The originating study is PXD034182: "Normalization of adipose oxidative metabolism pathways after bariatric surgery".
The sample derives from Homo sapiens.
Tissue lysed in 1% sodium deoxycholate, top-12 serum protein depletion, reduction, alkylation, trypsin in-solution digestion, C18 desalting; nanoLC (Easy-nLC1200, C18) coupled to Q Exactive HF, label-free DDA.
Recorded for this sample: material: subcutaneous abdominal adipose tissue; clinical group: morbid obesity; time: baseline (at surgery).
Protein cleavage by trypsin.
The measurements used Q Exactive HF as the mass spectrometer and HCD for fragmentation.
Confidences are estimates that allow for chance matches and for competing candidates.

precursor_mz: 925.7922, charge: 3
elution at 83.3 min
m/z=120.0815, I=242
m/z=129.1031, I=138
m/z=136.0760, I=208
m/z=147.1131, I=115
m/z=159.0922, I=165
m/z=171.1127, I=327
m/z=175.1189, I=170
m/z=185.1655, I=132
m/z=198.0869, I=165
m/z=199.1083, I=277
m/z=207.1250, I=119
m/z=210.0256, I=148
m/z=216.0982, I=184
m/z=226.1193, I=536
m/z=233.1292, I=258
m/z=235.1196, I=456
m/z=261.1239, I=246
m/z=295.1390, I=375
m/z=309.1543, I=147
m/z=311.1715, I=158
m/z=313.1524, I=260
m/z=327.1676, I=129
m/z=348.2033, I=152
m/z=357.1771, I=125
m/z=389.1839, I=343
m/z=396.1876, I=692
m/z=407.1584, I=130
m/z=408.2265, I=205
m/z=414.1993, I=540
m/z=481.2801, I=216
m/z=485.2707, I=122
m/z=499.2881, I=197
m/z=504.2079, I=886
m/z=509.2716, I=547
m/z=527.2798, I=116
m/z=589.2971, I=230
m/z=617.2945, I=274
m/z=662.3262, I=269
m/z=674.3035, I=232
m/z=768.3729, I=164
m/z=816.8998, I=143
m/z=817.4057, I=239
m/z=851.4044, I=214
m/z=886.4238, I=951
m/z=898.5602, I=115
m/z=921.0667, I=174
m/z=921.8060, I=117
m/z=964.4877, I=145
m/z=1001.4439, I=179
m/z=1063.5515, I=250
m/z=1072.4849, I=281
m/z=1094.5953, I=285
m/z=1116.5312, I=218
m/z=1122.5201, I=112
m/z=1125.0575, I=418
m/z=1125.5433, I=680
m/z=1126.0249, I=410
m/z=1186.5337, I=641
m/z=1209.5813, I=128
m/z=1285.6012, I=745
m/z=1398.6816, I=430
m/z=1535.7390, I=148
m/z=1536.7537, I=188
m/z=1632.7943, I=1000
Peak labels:
m/z 175.1189: y1 +R
m/z 886.4238: y7
m/z 1001.4439: y8 +D
m/z 1072.4849: y9 +A
m/z 1186.5337: y10 +N
m/z 1285.6012: y11 +V
m/z 1398.6816: y12 +L
m/z 1535.7390: y13 +H
m/z 768.3729: y13++
m/z 1632.7943: y14 +P
m/z 816.8998: y14++
m/z 1125.0575: y19++
m/z 199.1083: b2 +TP
m/z 327.1676: b3 +Q
m/z 414.1993: b4 +S
m/z 527.2798: b5 +I
m/z 1116.5312: y19-NH3++
m/z 309.1543: b3-H2O
m/z 396.1876: b4-H2O
m/z 509.2716: b5-H2O
m/z 1125.5433: b10-H2O
m/z 171.1127: a2
m/z 499.2881: a5
m/z 198.0869: internal-QS-H2O
m/z 207.1250: internal-PH-CO
m/z 216.0982: internal-QS
m/z 226.1193: internal-PQ
m/z 233.1292: internal-PY-CO
m/z 235.1196: internal-PH
m/z 261.1239: internal-PY
m/z 295.1390: internal-PQS-H2O
m/z 313.1524: internal-PQS
m/z 348.2033: internal-LPH
m/z 357.1771: internal-QDL
m/z 389.1839: internal-PYQ
m/z 407.1584: internal-YQD
m/z 504.2079: internal-PYQD
m/z 617.2945: internal-PYQDL
m/z 120.0815: imm F
m/z 136.0760: imm Y
m/z 817.4057: y14++ iso1
m/z 1536.7537: y13 iso1
What it could be:
1. TPQSIPYQDLPHLVNADGQYLFCR (high, 99%)
Chemical formula: C125H187N33O37S; Protein match: Monoglyceride lipase (MGLL, Q99685); Position in protein: 10-33; Species: Homo sapiens; Observed mass: 2774.355 Da; Order not fixed by the main ion series: T1-P2, P6-L10, G18-C23